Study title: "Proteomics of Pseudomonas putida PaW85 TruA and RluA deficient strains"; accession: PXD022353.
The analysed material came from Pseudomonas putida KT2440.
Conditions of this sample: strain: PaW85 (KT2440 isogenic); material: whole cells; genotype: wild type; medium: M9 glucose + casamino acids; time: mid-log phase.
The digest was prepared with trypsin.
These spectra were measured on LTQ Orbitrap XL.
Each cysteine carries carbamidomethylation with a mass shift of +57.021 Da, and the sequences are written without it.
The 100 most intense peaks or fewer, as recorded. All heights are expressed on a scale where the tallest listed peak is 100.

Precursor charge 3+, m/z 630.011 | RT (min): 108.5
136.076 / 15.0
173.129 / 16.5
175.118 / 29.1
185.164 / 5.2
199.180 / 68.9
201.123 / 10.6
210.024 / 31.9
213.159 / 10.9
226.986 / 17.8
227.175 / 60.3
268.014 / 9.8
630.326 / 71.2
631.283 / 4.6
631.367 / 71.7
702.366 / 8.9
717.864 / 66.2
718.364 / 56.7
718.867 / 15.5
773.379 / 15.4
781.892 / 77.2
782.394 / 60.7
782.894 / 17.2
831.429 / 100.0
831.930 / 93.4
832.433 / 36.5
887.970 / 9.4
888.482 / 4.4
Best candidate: LLVQGVGTRFDKHFDR
Certainty: 90%
PTMs: none
Formula: C85H134N26O23
Calculated mass: 1887.0115 Da
Backbone bonds with an ion: 6 of 15
From protein: Protein CobW (cobW, Q88H57)
Protein positions: 306-321
Taxon: Pseudomonas putida
Fragment matches: 175.118 [y1]; 702.366 [y5]; 717.864 [y12²⁺]; 781.892 [y13²⁺]; 831.429 [y14²⁺]; 887.970 [y15²⁺]; 227.175 [b2]; 773.379 [y13-NH3²⁺]; 199.180 [a2]; 185.164 [internal LV-CO]; 213.159 [internal LV]; 718.364 [y12²⁺ isotope]; 718.867 [y12²⁺ 2nd isotope]; 782.394 [y13²⁺ isotope]; 782.894 [y13²⁺ 2nd isotope]; 831.930 [y14²⁺ isotope]; 832.433 [y14²⁺ 2nd isotope]